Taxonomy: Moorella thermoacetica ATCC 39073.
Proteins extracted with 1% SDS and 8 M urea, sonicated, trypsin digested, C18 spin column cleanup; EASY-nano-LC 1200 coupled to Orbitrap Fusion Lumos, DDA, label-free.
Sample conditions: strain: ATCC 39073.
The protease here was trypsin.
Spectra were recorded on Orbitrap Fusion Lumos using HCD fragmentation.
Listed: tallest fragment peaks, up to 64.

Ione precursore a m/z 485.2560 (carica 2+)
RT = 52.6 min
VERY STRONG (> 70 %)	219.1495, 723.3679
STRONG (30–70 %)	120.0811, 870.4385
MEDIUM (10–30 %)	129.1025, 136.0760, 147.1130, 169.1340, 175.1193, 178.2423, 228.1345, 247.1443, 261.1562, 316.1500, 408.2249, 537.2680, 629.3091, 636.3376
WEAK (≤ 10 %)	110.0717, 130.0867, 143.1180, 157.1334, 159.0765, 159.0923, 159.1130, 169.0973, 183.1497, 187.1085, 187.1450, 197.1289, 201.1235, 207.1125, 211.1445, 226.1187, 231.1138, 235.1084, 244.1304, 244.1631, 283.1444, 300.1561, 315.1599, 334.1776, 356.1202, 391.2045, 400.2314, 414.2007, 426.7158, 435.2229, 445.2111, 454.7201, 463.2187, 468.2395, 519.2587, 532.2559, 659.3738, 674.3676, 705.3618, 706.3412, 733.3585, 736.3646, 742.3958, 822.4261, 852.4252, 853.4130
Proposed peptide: VFSVEFNK
Match probability: 99%
Elemental formula: C46H68N10O13 | Monoisotopic mass: 968.4967 Da | Precursor mass error: +0.7 ppm | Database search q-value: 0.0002 | Source protein: CRISPR-associated protein, Cas6 family (Moth_1733, Q2RHQ5) | Protein positions: 39-46 | Measured neutral mass: 968.497 Da | Residues the ladder does not order: none
Peaks accounted for: y1 (147.11) | y2 (261.16) | y3 (408.22) | y4 (537.27) | y5 (636.34) | y6 (723.37) | y7 (870.44) | b2 (247.14) | b3 (334.18) | y1-H2O (129.10) | y1-NH3 (130.09) | y2-NH3 (244.13) | y4-H2O (519.26) | y6-H2O (705.36) | y6-NH3 (706.34) | y7-H2O (852.43) | y7-NH3 (853.41) | y7-H2O++ (426.72) | a2 (219.15) | int. SV-CO (159.11) | int. SV-H2O (169.10) | int. SV (187.11) | int. FS-CO (207.11) | int. FS (235.11) | int. SVE (316.15) | int. FSVE (463.22) | imm F (120.08)